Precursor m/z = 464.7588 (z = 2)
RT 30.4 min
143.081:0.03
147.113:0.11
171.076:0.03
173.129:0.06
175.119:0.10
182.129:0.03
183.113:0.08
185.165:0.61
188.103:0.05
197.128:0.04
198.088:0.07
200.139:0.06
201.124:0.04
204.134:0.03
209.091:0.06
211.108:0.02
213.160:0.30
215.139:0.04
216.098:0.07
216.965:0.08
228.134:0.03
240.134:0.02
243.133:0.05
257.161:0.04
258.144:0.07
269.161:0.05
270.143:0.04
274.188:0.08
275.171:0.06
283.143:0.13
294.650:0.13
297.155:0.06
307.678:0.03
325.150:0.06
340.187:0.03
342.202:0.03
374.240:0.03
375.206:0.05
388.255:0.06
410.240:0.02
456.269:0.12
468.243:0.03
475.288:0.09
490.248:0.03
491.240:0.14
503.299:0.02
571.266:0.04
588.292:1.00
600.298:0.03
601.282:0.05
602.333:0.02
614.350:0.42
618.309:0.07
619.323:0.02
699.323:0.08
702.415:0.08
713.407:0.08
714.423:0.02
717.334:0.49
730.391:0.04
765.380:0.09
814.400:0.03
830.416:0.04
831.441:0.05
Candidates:
1. NTVPELQK 0.99
PTMs: none | Formula: C40H69N11O14 | Precursor mass error: +0.5 ppm | Explained intensity: 19% | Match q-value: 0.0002 | Source protein: Cytochrome c oxidase subunit 7A2-like, mitochondrial (COX7A2L, Q3T061) | Residues: 58-65 | Order not fixed by the main ion series: N1-T2, P4-E5
Assigned peaks: 147.113 -> y1, 188.103 -> a2, 198.088 -> b2-H2O, 216.098 -> b2, 257.161 -> y2-H2O, 258.144 -> y2-NH3, 275.171 -> y2, 297.155 -> b3-H2O, 307.678 -> y5++, 388.255 -> y3, 614.350 -> y5, 765.380 -> b7-NH3
Probable second peptide in the scan: VIEPGC(cam)VR (2+), giving 175.119 -> y1, 213.160 -> b2, 274.188 -> y2, 342.202 -> b3, 491.240 -> y4, 588.292 -> y5, 717.334 -> y6, 830.416 -> y7

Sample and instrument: The sample was obtained from Bos taurus. Sample conditions: material: testes parenchyma. Digested with trypsin. Setup: Q Exactive, HCD.